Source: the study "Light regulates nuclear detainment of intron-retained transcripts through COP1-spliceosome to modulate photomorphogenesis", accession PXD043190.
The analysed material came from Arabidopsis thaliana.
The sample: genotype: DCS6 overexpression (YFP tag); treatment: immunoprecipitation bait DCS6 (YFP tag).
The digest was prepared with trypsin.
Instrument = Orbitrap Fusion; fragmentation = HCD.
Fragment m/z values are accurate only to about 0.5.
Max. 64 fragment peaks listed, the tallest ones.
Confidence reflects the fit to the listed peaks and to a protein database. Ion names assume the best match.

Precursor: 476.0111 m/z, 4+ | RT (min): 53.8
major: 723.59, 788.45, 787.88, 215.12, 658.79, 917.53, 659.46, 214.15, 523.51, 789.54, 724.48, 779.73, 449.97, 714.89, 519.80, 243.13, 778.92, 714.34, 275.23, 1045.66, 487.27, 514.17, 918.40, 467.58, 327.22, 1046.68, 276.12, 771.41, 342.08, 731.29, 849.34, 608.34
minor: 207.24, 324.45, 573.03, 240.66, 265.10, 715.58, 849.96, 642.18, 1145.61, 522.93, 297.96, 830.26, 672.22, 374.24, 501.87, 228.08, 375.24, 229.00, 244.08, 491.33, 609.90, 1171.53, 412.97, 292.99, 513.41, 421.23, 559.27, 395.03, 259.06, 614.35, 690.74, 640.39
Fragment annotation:
214.15 b2
275.23 y2
327.22 b3
374.24 y3
487.27 y4
523.51 y9++
573.03 y10++
608.34 y11++
658.79 y12++
723.59 y13++
771.41 y7-NH3
787.88 y14++
788.45 y7
789.54 y7 13C
917.53 y8
918.40 y8 13C
1045.66 y9
1046.68 y9 13C
Suggested sequence: NVIEETAVKEGEDLVKK
Assignment confidence: almost certain
Mods: none
Chemical formula: C82H141N21O30
Bonds covered: 12 of 16
Order not shown by the fragments: N1-V2, G11-D13